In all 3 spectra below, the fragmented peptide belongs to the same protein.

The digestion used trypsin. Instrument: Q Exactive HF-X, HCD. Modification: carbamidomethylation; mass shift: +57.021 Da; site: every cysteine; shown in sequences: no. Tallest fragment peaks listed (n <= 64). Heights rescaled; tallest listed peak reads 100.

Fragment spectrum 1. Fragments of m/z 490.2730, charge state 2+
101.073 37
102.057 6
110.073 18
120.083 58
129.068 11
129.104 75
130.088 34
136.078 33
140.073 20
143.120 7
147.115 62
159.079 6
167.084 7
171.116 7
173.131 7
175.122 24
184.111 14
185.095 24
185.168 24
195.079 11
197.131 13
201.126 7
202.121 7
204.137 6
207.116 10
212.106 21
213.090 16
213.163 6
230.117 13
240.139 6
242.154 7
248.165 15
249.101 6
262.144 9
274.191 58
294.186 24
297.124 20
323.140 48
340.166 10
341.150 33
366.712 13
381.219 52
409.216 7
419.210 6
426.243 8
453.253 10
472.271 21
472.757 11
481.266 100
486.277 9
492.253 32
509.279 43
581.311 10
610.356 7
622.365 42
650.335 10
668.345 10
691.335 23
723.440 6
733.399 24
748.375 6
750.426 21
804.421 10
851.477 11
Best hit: QTQIQSFK
Match confidence: 0.99
Other contenders: -
Labelled peaks: 101.073 a1, 120.083 imm F, 129.104 y1-H2O, 130.088 y1-NH3, 147.115 y1, 202.121 a2, 212.106 b2-H2O, 213.090 b2-NH3, 230.117 b2, 242.154 int. QI, 294.186 y2, 340.166 b3-H2O, 341.150 b3-NH3, 366.712 y6-H2O(2+), 381.219 y3, 426.243 y7(2+), 453.253 b4-H2O, 481.266 precursor-H2O(2+), 492.253 y4-NH3, 509.279 y4, 581.311 b5-H2O, 622.365 y5, 668.345 b6-H2O, 733.399 y6-NH3, 750.426 y6, 851.477 y7

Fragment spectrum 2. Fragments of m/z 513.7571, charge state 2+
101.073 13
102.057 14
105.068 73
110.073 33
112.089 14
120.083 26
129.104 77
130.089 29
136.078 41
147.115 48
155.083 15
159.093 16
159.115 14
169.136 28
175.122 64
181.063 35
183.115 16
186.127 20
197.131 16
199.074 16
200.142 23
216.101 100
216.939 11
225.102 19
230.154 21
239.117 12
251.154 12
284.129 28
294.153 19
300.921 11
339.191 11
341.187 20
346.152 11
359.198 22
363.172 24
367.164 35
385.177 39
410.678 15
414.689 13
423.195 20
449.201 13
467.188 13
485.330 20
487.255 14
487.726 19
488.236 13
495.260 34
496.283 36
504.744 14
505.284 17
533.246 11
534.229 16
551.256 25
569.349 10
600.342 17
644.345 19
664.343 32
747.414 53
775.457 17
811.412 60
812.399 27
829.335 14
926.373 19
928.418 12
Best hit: SQFIQEM(+15.99)K
Match confidence: 0.99
Other contenders: -
Labelled peaks: 101.073 imm Q, 102.057 imm E, 120.083 imm F, 129.104 y1-H2O, 130.089 y1-NH3, 147.115 y1, 199.074 b2-NH3, 216.101 b2, 230.154 y2-CH4SO, 294.153 y2, 359.198 y3-CH4SO, 363.172 b3, 423.195 y3, 487.255 y4-CH4SO, 533.246 y4-H2O, 534.229 y4-NH3, 551.256 y4, 600.342 y5-CH4SO, 664.343 y5, 747.414 y6-CH4SO, 811.412 y6

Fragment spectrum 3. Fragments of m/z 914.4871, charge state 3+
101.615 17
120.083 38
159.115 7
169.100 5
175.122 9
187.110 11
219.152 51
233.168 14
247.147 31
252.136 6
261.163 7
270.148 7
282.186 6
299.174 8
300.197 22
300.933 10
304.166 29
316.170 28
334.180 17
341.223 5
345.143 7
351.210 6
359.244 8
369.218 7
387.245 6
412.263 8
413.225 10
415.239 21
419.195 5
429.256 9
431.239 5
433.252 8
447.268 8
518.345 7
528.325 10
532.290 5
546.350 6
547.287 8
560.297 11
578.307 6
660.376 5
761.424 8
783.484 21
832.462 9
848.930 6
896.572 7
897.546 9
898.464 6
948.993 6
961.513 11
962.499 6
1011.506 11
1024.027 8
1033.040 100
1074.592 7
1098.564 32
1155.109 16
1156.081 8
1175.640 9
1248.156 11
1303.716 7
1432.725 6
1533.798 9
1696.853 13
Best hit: FVSVLMPATVYTEQTIEATIKDER
Match confidence: 0.99
Other contenders: -
Labelled peaks: 120.083 imm F, 159.115 int. VS-CO, 169.100 int. PA, 175.122 y1, 187.110 int. VS, 219.152 a2, 247.147 b2, 252.136 int. PAT-H2O, 270.148 int. PAT, 282.186 int. SVL-H2O, 300.197 int. SVL, 304.166 y2, 316.170 b3-H2O, 334.180 b3, 369.218 int. PATV, 413.225 int. LMPA, 415.239 b4-H2O, 419.195 y3, 431.239 int. SVLM, 433.252 b4, 528.325 b5-H2O, 547.287 y4, 660.376 y5, 761.424 y6, 832.462 y7, 848.930 y14(2+), 898.464 y15(2+), 948.993 y16(2+), 961.513 y8, 1024.027 y18-H2O(2+), 1033.040 y18(2+), 1074.592 y9, 1098.564 y19(2+), 1155.109 y20(2+), 1175.640 y10, 1248.156 y22(2+), 1533.798 y13, 1696.853 y14
Likely also present: AINILGYTEPTSVQEEVIPQLLQGK (3+, m/z 914.18): 299.174 b3, 412.263 b4, 783.484 y7, 896.572 y8

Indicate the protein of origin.
DNA topoisomerase 3 (topB, A0A2X0QJF9, Brochothrix thermosphacta).

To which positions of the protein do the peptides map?
QTQIQSFK (203-210), FVSVLMPATVYTEQTIEATIKDER (394-417), SQFIQEMK (569-576).

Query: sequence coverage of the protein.
40 of 721 residues; coverage 6%.